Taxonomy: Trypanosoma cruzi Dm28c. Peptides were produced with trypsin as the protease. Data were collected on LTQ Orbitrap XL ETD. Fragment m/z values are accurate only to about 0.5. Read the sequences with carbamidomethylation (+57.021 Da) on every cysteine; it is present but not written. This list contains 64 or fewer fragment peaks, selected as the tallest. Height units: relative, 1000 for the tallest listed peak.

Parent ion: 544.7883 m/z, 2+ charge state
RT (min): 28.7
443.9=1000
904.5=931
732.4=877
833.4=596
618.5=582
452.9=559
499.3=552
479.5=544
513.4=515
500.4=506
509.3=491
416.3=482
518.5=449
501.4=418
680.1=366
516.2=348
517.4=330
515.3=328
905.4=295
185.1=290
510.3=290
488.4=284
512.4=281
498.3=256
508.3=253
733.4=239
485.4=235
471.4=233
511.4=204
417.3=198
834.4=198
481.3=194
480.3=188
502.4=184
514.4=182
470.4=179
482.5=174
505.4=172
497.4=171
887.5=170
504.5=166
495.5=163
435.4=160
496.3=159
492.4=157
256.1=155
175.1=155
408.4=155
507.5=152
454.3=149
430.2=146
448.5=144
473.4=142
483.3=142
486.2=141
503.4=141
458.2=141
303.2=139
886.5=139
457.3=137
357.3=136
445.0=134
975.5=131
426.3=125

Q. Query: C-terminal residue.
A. Arginine, symbol R.

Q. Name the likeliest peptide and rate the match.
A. IAATNSDLQR, near certain

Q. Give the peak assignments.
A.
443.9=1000 n/a
904.5=931 y8
732.4=877 y6
833.4=596 y7
618.5=582 y5
452.9=559 y8++
499.3=552 n/a
479.5=544 n/a
513.4=515 n/a
500.4=506 n/a
509.3=491 n/a
416.3=482 y3
518.5=449 n/a
501.4=418 n/a
680.1=366 n/a
516.2=348 n/a
517.4=330 n/a
515.3=328 n/a
905.4=295 y8 M+1
185.1=290 b2
510.3=290 n/a
488.4=284 y9++
512.4=281 n/a
498.3=256 n/a
508.3=253 n/a
733.4=239 y6 M+1
485.4=235 n/a
471.4=233 b5
511.4=204 n/a
417.3=198 n/a
834.4=198 y7 M+1
481.3=194 n/a
480.3=188 n/a
502.4=184 n/a
514.4=182 n/a
470.4=179 n/a
482.5=174 n/a
505.4=172 n/a
497.4=171 n/a
887.5=170 n/a
504.5=166 n/a
495.5=163 n/a
435.4=160 n/a
496.3=159 n/a
492.4=157 n/a
256.1=155 b3
175.1=155 y1
408.4=155 n/a
507.5=152 n/a
454.3=149 b5-NH3
430.2=146 n/a
448.5=144 n/a
473.4=142 n/a
483.3=142 n/a
486.2=141 n/a
503.4=141 n/a
458.2=141 n/a
303.2=139 y2
886.5=139 y8-H2O or a9
457.3=137 n/a
357.3=136 b4
445.0=134 n/a
975.5=131 y9
426.3=125 n/a